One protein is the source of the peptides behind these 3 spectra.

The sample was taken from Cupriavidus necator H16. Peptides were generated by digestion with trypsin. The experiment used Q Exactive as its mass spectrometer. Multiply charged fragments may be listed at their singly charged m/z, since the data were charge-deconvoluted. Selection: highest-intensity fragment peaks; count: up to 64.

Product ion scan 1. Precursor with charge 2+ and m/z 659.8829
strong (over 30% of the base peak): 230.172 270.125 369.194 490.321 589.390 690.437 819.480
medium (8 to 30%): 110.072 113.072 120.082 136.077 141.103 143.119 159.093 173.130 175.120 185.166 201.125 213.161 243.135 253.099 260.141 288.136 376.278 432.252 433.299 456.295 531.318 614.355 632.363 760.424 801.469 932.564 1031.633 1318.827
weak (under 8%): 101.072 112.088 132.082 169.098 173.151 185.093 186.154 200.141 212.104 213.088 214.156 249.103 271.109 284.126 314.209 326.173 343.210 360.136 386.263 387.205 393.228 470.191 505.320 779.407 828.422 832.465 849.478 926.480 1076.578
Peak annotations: 159.093 is immonium W; 173.130 is int. TV-CO; 185.166 is int. VL-CO; 201.125 is int. TV; 213.161 is int. VL; 230.172 is whole tag; 243.135 is int. LE; 260.141 is a2; 270.125 is b2-H2O; 288.136 is b2; 314.209 is int. TVL; 369.194 is b3-H2O; 376.278 is y1; 387.205 is b3; 433.299 is y2; 490.321 is y3; 589.390 is y4; 690.437 is y5; 801.469 is y6-H2O; 819.480 is y6; 932.564 is y7; 1031.633 is y8
First choice: WTVLETVGGK[TMT6plex]
Confidence: very strong

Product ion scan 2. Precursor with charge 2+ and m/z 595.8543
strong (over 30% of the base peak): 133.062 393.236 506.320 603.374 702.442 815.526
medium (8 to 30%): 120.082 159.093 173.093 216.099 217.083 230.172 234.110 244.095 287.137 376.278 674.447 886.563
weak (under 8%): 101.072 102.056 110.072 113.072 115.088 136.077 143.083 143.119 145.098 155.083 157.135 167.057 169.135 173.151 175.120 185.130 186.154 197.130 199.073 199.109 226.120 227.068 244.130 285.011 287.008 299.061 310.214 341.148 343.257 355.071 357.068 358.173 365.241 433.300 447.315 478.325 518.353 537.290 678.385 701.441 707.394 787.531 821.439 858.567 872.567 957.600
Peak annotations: 115.088 is int. AA-CO; 133.062 is y1; 136.077 is immonium Y; 143.083 is int. AA; 145.098 is int. AT-CO; 155.083 is int. AT-H2O; 157.135 is int. LA-CO; 169.135 is int. PV-CO; 173.093 is int. AT; 185.130 is int. LA; 197.130 is int. PV; 216.099 is y2-H2O; 217.083 is y2-NH3; 226.120 is int. AAT-H2O; 230.172 is whole tag; 234.110 is y2; 244.130 is int. AAT; 287.137 is y3-H2O; 310.214 is int. LPV; 358.173 is y4-H2O; 365.241 is a1; 393.236 is b1; 478.325 is a2; 506.320 is b2; 603.374 is b3; 674.447 is a4; 702.442 is b4; 787.531 is a5; 815.526 is b5; 858.567 is a6; 886.563 is b6; 957.600 is b7
First choice: [TMT6plex]-YLPVLAATN
Confidence: very strong

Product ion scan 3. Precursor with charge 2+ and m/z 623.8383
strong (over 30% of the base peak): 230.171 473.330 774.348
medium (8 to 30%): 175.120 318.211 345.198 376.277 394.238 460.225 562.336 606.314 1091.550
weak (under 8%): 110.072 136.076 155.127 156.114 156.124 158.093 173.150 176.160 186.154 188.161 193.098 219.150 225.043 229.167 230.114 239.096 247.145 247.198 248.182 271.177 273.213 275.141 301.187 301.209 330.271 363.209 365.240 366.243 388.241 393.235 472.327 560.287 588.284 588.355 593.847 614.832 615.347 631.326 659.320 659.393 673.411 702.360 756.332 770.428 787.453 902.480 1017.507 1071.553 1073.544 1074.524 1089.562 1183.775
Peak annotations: 230.171 is whole tag; 345.198 is b1; 376.277 is y1; 460.225 is b2; 473.330 is y2; 560.287 is a3; 588.284 is b3; 588.355 is y3; 614.832 is p-H2O++; 631.326 is a4; 659.320 is b4; 659.393 is y4; 756.332 is b5-H2O; 770.428 is y5-NH3; 774.348 is b5; 787.453 is y5; 902.480 is y6
First choice: [TMT6plex]-DDQADPK[TMT6plex]
Confidence: very strong

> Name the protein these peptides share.
ABC-type transporter, periplasmic component: HAAT family (H16_A3630, Q0K5N4).

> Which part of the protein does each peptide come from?
DDQADPK (82-88), YLPVLAATN (334-342), WTVLETVGGK (374-383).

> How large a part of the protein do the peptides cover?
They cover 26 of 383 residues (7%).